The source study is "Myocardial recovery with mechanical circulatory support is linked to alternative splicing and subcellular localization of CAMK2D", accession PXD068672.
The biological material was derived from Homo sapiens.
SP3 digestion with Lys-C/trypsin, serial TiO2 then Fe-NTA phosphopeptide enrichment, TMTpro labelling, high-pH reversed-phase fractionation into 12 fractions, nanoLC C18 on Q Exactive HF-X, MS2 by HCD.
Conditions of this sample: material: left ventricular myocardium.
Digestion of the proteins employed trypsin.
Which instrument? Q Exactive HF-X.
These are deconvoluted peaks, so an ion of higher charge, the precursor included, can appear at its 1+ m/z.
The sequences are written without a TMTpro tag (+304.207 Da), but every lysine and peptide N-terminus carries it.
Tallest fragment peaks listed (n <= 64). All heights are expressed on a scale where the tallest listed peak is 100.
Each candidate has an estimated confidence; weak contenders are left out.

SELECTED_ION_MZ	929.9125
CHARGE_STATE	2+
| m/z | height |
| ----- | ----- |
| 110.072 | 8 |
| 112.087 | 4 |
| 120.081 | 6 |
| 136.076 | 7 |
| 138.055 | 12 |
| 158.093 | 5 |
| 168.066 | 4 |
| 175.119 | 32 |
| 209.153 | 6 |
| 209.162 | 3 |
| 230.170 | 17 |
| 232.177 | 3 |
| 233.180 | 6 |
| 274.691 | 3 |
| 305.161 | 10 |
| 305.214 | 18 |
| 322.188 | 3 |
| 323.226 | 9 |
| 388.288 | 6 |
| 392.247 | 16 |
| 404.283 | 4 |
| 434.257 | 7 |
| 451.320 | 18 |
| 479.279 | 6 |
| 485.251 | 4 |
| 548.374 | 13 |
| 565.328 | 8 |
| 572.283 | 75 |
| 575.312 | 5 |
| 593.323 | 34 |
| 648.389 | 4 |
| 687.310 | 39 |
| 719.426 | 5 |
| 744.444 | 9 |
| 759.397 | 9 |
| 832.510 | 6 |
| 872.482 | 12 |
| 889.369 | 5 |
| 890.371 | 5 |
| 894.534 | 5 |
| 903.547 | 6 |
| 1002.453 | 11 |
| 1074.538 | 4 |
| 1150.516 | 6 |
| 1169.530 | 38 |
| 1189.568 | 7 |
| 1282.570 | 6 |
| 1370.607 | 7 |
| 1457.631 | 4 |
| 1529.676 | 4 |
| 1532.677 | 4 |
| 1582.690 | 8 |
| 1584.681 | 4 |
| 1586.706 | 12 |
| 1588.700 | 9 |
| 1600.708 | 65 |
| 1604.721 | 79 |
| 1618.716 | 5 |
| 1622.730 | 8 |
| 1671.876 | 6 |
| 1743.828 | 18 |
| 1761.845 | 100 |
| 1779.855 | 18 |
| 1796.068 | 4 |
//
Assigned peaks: 175.119 = y1 +R, 322.188 = y2 +F, 485.251 = y3 +Y, 572.283 = y4 +S, 687.310 = y5 +D, 889.369 = y7 +SD, 1002.453 = y8 +I, 392.247 = b1 +S, 479.279 = b2 +S, 593.323 = b3 +N, 158.093 = y1-NH3, 305.161 = y2-NH3, 1282.570 = y11-H3PO4, 575.312 = b3-H2O, 759.397 = b5-H3PO4, 872.482 = b6-H3PO4, 1074.538 = b8-H3PO4, 1189.568 = b9-H3PO4, 565.328 = a3, 112.087 = imm. R-NH3, 120.081 = imm. F, 136.076 = imm. Y, 305.214 = intact tag, 890.371 = y7 M+1
Proposed peptide: SSNPS(+79.97)ISDDSYFR
Confidence: secure
Elemental formula: C70[13C]7H117N18[15N]2O31P
Precursor mass error: -0.1 ppm
Backbone bonds with an ion: 10 of 12
Neutral mass: 1857.810 Da
Order not fixed by the main ion series: P4-S5, S7-D8